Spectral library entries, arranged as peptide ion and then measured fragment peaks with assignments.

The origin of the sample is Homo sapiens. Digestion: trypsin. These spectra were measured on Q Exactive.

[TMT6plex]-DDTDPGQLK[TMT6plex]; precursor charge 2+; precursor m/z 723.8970
110.071 14
115.086 4
116.070 5
136.075 7
155.081 6
158.092 9
172.108 5
175.119 22
175.156 9
176.159 14
188.159 22
199.107 5
227.102 10
230.170 100 whole tag
233.128 7
246.155 7
248.180 4
255.145 5
273.212 12
279.133 4
283.140 11 int(PGQ)
287.191 10
316.218 5
317.220 5
344.212 25
345.196 21 b1
345.216 27
372.280 5
376.275 39 y1
378.140 9
388.238 5
396.224 5 int(PGQL)
415.286 8
416.290 10
418.208 6
433.296 7
435.234 12
444.284 5
445.287 6
460.223 33 b2
473.329 5
488.267 4
489.358 16 y2
561.271 7 b3
594.336 4
604.314 8
613.367 8
614.364 14
617.413 4 y3
630.358 6
658.288 7 b4-18
674.439 5 y4
676.297 95 b4
716.377 11
732.365 19
771.490 69 y5
787.415 4
847.399 4
930.434 7 a7
958.431 8 b7
1047.528 5
1288.642 10
1289.639 16
1290.622 6
Match confidence: 0.99

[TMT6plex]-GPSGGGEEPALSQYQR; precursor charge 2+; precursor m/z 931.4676
110.071 5
112.086 5 immonium R-17
113.925 5
115.086 9
136.075 15 immonium Y
147.486 5
154.061 5
169.097 10 int(PA)
175.119 36 y1
176.159 6
188.160 27
216.097 10 int(SQ)
229.167 8
230.170 100 whole tag
259.196 19 a1
269.123 5
286.150 7 y2-17
287.191 31 b1
292.129 5 int(QY)
303.176 7 y2
338.893 5
350.273 5
376.274 13
443.281 8 a3
449.213 8 y3-17
466.242 7 y3
471.277 11 b3
473.329 6
483.204 5
485.198 7 int(PSGGGE)
500.299 6 a4
528.299 9 b4
561.363 14
585.319 9 b5
594.297 7 y4
614.239 5
642.337 15 b6
661.079 6
681.332 7 y5
743.386 19 a7
771.381 37 b7
794.414 10 y6
872.430 13 a8
900.338 8
900.422 50 b8
938.633 7
945.479 7 y8-17
962.504 58 y8
997.478 7 b9
1040.522 12 a10
1068.510 27 b10
1091.547 14 y9
1181.596 13 b11
1334.627 7 y12
1396.693 6 b13
1575.720 7 y15
1686.763 6
1703.799 19
1704.784 35
Match confidence: 0.99